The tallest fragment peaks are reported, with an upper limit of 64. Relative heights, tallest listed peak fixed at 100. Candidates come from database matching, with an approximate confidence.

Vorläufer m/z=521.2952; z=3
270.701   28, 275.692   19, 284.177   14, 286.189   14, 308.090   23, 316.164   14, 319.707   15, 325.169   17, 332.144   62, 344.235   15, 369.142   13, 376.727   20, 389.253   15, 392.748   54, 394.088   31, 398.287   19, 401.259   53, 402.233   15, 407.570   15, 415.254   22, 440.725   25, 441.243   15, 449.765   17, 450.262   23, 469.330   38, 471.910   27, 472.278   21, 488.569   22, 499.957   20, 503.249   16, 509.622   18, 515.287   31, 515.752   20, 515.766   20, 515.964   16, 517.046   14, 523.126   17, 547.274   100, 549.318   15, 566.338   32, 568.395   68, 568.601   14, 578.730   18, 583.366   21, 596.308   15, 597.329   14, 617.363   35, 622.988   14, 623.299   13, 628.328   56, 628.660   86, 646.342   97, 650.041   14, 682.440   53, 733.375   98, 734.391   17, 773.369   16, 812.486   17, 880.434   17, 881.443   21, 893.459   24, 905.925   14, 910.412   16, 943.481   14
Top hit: RKLAVNFSVSKPSE [almost certain]
Molecular formula: C69H116N20O21
Calculated monoisotopic mass: 1560.8624 Da
Error: +0.9 ppm
Backbone bonds with an ion: 8 of 13
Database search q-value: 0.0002
Source protein: 5'-3' exoribonuclease 1 (Xrn1, P97789)
Neutral mass: 1560.864 Da
Stretches of unproven order: R1-L3, S10-K11, P12-E14
Interpreted peaks: 275.692 = b5-18^2, 332.144 = y3, 398.287 = b3, 402.233 = internal SVSK, 415.254 = b7^2, 440.725 = y8^2, 449.765 = b8-18^2, 450.262 = b8-17^2, 469.330 = b4, 515.287 = precursor-18^3, 547.274 = y5, 568.395 = b5, 628.328 = y6-18, 646.342 = y6, 682.440 = b6, 733.375 = y7, 812.486 = b7-17, 880.434 = y8

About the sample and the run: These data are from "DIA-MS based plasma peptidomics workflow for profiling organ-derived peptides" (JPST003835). The sample originates from Mus musculus. Recorded for this sample: material: pancreas; extract: endogenous peptide extract. The workflow contained no protease digestion step. Analysis was carried out on timsTOF HT.